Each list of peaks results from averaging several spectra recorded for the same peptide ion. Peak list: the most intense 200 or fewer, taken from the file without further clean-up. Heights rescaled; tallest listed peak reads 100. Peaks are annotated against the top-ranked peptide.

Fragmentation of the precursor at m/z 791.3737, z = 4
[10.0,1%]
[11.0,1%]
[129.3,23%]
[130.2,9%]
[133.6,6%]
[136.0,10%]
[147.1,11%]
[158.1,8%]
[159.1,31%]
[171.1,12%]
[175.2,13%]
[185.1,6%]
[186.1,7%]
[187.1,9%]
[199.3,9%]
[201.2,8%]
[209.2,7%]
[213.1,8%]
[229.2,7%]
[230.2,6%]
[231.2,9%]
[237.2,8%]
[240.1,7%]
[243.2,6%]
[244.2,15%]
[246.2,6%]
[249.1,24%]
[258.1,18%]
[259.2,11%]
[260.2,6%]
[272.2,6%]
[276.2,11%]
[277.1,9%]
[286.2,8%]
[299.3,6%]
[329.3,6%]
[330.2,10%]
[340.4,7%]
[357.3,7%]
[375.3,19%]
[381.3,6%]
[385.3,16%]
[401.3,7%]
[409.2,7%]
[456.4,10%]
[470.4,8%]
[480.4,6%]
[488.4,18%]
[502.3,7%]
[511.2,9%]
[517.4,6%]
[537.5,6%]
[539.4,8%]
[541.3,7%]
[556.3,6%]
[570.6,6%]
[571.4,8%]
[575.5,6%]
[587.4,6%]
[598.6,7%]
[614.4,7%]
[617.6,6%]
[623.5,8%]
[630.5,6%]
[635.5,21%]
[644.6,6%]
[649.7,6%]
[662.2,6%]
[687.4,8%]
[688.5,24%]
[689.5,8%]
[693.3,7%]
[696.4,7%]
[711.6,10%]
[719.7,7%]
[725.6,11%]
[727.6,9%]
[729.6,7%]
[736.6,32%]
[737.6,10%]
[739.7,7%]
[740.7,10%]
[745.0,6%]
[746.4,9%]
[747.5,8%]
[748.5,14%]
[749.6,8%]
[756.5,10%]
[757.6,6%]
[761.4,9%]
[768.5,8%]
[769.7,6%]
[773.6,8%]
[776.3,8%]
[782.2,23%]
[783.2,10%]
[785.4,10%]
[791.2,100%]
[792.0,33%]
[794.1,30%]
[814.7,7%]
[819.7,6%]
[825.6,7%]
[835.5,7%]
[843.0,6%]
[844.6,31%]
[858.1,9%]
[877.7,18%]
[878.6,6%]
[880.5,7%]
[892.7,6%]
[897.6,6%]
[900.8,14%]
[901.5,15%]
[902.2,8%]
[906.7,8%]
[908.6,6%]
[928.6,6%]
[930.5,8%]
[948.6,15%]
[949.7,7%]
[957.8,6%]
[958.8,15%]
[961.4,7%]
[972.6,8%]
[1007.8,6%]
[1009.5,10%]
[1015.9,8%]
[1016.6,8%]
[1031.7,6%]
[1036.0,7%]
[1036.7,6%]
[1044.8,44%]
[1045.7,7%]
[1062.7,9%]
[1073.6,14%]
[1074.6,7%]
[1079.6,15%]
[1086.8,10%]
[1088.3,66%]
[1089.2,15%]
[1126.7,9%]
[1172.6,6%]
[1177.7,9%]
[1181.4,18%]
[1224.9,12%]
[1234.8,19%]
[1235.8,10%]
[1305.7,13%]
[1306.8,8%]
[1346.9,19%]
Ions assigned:
1088.3 y20++
1044.8 y19++
736.6 y13++
159.1 Imm-W
844.6 y15++
794.1 y14++
1181.4 y21++
385.3 y3 or b3
958.8 y17++
175.2 y1
171.1 a2
1224.9 y22++ or b23++
199.3 b2
541.3 y4
357.3 a3
587.4 b5
Putative peptide: VVWAMGASWSGDDLTDSNMHSVTSSRPIR
Reliability: 0.99
Not ruled out: none close
Modified residues: none; Elemental formula: C134H208N40O45S2; Matched intensity: 21%; Cleavages seen: 11 of 28

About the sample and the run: Organism: Zea mays. Fragmentation = HCD. Fragment m/z values are accurate only to about 0.5.